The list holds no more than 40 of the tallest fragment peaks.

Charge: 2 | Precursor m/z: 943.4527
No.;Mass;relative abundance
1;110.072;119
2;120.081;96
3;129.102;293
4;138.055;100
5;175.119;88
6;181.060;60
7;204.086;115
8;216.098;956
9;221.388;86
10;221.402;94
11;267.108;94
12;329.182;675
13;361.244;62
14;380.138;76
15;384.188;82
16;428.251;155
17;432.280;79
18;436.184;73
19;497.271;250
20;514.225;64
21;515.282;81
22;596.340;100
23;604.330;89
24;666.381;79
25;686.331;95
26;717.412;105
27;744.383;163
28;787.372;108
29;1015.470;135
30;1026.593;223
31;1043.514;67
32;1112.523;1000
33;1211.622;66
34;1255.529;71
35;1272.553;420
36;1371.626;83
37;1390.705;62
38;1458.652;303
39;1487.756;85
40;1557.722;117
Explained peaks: immonium H 110.07; y1-H2O 129.10; b2 216.10; b3 329.18; b4 428.25; y3 436.18; b5-H2O 497.27; b5 515.28; b6-H2O 596.34; y5 686.33; y6 787.37; y8 1015.47; y9 1112.52; y10-NH3 1255.53; y10 1272.55; y11 1371.63; y12 1458.65; y13 1557.72
Best candidate: SQIVSVC(+57.02)PPMTHLC(+57.02)EK
Chance of being right: 99%
Modifications: carbamidomethylation on C7 and carbamidomethylation on C14 | Molecular formula: C79H132N22O25S3 | Calculated monoisotopic mass: 1884.8896 Da | Mass error: +0.7 ppm | Matched intensity: 71% | From protein: Death-associated protein kinase 1 (DAPK1, P53355) | Position in protein: 953-968 | Taxon: Homo sapiens | Measured neutral mass: 1884.891 Da | Order not fixed by the main ion series: S1-Q2, P9-M10, H12-L13, C14-K16

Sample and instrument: This sample is of Homo sapiens origin. Sample details: material: kidney tissue; method: LC-MS/MS, Q Exactive HF. Proteins were cut into peptides with trypsin. Fragmentation technique: HCD.